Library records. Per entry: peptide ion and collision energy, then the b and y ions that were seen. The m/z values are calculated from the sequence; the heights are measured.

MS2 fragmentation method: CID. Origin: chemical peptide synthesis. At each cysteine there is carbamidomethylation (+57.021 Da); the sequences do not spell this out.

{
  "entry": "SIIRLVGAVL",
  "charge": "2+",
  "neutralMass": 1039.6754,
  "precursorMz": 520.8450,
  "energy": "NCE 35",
  "ms2": [[455.298, 999, "b9^2+"], [810.520, 490, "b8"], [682.461, 340, "b6"], [909.588, 200, "b9"], [405.763, 180, "b8^2+"], [231.170, 130, "y2"], [359.229, 120, "y4"], [739.482, 80, "b7"], [840.567, 80, "y8"], [583.393, 40, "b5"], [458.297, 30, "y5"], [201.123, 20, "b2"], [302.207, 20, "y3"], [341.734, 20, "b6^2+"], [420.787, 20, "y8^2+"], [470.309, 20, "b4"], [727.482, 20, "y7"], [571.381, 10, "y6"]]
}

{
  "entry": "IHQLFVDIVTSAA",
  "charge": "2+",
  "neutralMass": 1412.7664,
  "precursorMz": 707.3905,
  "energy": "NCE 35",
  "ms2": [[662.867, 999, "b12^2+"], [1065.609, 894, "b9"], [966.541, 648, "b8"], [639.361, 614, "b5"], [738.430, 438, "b6"], [676.351, 403, "y7"], [533.308, 298, "b9^2+"], [583.832, 280, "b10^2+"], [627.348, 280, "b11^2+"], [1166.657, 263, "b10"], [349.172, 245, "y4"], [448.240, 210, "y5"], [561.324, 175, "y6"], [853.457, 175, "b7"], [650.848, 105, "y12^2+"], [775.420, 105, "y8"], [492.293, 88, "b4"], [922.488, 88, "y9"], [248.124, 70, "y3"], [483.774, 53, "b8^2+"], [379.209, 35, "b3"], [1253.689, 35, "b11"], [251.150, 18, "b2"], [427.232, 18, "b7^2+"], [1035.572, 18, "y10"], [1163.631, 18, "y11"]]
}

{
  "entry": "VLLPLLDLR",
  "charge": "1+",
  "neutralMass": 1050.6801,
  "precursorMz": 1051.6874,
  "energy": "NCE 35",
  "ms2": [[726.451, 999, "y6"], [764.492, 656, "b7"], [839.535, 593, "y7"], [649.465, 546, "b6"], [536.381, 406, "b5"], [877.576, 406, "b8"], [423.297, 250, "b4"], [403.230, 172, "y3"], [952.619, 172, "y8"], [516.314, 78, "y4"], [629.398, 78, "y5"], [326.244, 62, "b3"]]
}

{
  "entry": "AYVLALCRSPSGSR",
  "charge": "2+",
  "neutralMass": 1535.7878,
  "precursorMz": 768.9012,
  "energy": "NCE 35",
  "ms2": [[590.289, 999, "y6"], [503.257, 806, "y5"], [947.513, 631, "b8"], [1034.545, 438, "b9"], [334.176, 421, "b3"], [235.108, 350, "b2"], [1362.683, 350, "b13"], [518.297, 315, "b5"], [631.381, 280, "b6"], [447.260, 263, "b4"], [651.851, 210, "y12^2+"], [602.317, 193, "y11^2+"], [746.390, 193, "y7"], [1218.630, 158, "b11"], [545.775, 140, "y10^2+"], [373.699, 123, "y7^2+"], [733.383, 105, "y13^2+"], [906.421, 105, "y8"], [406.204, 88, "y4"], [1275.651, 88, "b12"], [1019.505, 70, "y9"], [319.172, 53, "y3"], [453.714, 53, "y8^2+"], [1131.598, 53, "b10"], [474.260, 35, "b8^2+"], [1203.626, 35, "y11"], [262.151, 18, "y2"], [791.412, 18, "b7"], [1090.542, 18, "y10"]]
}

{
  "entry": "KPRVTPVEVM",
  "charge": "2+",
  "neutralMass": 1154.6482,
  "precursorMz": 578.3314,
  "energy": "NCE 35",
  "ms2": [[503.806, 999, "b9^2+"], [454.272, 250, "b8^2+"], [907.536, 130, "b8"], [778.493, 60, "b7"], [249.127, 50, "y2"], [481.325, 50, "b4"], [1006.604, 30, "b9"], [389.750, 20, "b7^2+"], [477.238, 20, "y4"], [514.284, 20, "y9^2+"], [679.425, 20, "b6"], [382.256, 10, "b3"], [1027.560, 10, "y9"]]
}

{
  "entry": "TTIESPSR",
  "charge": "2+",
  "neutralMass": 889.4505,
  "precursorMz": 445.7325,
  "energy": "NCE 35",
  "ms2": [[688.362, 999, "y6"], [575.278, 649, "y5"], [344.685, 340, "y6^2+"], [203.103, 310, "b2"], [175.119, 140, "y1"], [359.204, 120, "y3"], [395.209, 70, "y7^2+"], [316.187, 60, "b3"], [532.261, 50, "b5"], [789.410, 10, "y7"]]
}

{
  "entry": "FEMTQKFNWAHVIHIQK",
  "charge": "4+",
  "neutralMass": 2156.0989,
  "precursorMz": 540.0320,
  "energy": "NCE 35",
  "ms2": [[628.319, 999, "b15^3+"], [627.670, 450, "y15^3+"], [583.990, 230, "y14^3+"], [277.118, 160, "b2"], [671.005, 150, "b16^3+"], [623.346, 70, "y10^2+"], [525.314, 60, "y4"], [696.880, 50, "y11^2+"], [566.325, 40, "y9^2+"], [638.398, 40, "y5"], [437.767, 30, "y7^2+"], [473.285, 30, "y8^2+"], [507.621, 30, "y12^3+"], [464.923, 20, "y11^3+"], [474.220, 20, "b11^3+"], [509.206, 20, "b4"], [513.739, 20, "b8^2+"], [590.624, 20, "b14^3+"], [710.827, 20, "b11^2+"], [737.467, 20, "y6"], [760.928, 20, "y12^2+"], [388.255, 10, "y3"], [408.159, 10, "b3"], [550.307, 10, "y13^3+"], [637.265, 10, "b5"], [760.361, 10, "b12^2+"]]
}

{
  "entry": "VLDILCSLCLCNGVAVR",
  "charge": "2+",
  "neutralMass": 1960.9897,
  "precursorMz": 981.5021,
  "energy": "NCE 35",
  "ms2": [[1048.503, 999, "y9"], [1408.649, 699, "y12"], [775.388, 649, "y7"], [1248.619, 509, "y11"], [888.472, 500, "y8"], [1617.780, 480, "b14"], [345.224, 350, "y3"], [914.502, 340, "b8"], [1187.616, 320, "b10"], [615.357, 300, "y6"], [1787.885, 280, "b16"], [1161.587, 250, "y10"], [501.314, 220, "y5"], [1074.532, 220, "b9"], [1347.647, 170, "b11"], [1521.733, 170, "y13"], [931.968, 150, "y16^2+"], [801.417, 130, "b7"], [1688.817, 130, "b15"], [441.271, 110, "b4"], [444.293, 100, "y4"], [714.385, 100, "b6"], [761.370, 100, "y13^2+"], [1461.690, 100, "b12"], [554.355, 90, "b5"], [1518.711, 90, "b13"], [875.426, 80, "y15^2+"], [328.187, 70, "b3"], [817.912, 70, "y14^2+"], [704.828, 40, "y12^2+"], [524.755, 30, "y9^2+"], [624.813, 30, "y11^2+"], [1634.818, 20, "y14"]]
}

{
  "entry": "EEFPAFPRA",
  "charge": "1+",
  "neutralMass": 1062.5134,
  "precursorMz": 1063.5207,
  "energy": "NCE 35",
  "ms2": [[805.436, 999, "y7"], [934.478, 270, "y8"], [974.473, 110, "b8"], [658.367, 50, "y6"], [343.209, 40, "y3"], [490.277, 20, "y4"], [574.251, 20, "b5"], [721.319, 20, "b6"]]
}

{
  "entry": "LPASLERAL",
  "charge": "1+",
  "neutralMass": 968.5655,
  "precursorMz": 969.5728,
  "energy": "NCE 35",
  "ms2": [[767.441, 999, "b7"], [856.489, 979, "y8"], [838.478, 679, "b8"], [759.436, 480, "y7"], [359.240, 380, "y3"], [688.399, 380, "y6"], [611.340, 110, "b6"], [601.367, 70, "y5"], [369.213, 60, "b4"], [482.297, 50, "b5"], [488.283, 40, "y4"]]
}